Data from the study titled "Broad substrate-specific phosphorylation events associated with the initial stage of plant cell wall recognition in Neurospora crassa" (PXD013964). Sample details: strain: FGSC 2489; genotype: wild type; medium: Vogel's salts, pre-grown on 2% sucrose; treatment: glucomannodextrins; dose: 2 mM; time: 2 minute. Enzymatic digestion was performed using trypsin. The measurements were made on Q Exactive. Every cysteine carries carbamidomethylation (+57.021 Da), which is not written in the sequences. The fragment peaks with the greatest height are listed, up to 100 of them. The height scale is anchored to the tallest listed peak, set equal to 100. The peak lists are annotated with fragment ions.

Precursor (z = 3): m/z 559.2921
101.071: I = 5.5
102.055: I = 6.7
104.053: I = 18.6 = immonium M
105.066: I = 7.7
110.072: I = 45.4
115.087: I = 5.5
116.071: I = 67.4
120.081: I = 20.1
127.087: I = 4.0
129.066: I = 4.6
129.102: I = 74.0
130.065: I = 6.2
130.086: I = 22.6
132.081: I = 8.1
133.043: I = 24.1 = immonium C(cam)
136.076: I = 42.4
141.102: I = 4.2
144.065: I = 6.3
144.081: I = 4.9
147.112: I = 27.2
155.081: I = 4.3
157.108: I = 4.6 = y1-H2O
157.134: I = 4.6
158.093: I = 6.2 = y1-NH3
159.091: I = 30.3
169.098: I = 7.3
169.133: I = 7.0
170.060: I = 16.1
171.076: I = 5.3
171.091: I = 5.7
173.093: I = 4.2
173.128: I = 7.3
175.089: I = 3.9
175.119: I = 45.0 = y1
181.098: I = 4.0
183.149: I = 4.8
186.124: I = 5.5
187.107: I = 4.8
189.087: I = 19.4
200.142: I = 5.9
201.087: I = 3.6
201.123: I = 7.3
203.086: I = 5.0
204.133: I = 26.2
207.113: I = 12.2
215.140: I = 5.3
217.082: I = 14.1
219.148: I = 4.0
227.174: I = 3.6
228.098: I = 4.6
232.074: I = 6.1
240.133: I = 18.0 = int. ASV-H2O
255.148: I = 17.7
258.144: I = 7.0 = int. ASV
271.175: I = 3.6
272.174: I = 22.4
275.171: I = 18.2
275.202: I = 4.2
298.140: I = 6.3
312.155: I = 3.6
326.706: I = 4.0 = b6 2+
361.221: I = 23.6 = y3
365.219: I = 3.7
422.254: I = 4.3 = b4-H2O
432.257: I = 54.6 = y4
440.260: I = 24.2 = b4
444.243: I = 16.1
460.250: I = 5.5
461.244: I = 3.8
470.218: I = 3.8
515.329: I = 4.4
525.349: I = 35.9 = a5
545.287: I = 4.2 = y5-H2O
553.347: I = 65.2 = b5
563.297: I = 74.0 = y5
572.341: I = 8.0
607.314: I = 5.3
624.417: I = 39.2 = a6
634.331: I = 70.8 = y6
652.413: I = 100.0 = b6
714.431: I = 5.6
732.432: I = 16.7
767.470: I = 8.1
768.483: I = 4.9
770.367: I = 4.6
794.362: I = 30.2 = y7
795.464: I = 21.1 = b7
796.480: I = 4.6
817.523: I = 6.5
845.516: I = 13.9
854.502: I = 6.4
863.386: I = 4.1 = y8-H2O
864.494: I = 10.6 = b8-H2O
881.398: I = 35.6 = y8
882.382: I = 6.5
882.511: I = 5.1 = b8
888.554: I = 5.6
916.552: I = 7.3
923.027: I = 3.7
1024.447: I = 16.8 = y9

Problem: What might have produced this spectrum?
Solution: RPVSIVE(+14.02)SCAMASVR - strong, 90%

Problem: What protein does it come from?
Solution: Pyruvate kinase (ace-8, Q7RVA8), residues 387 to 401.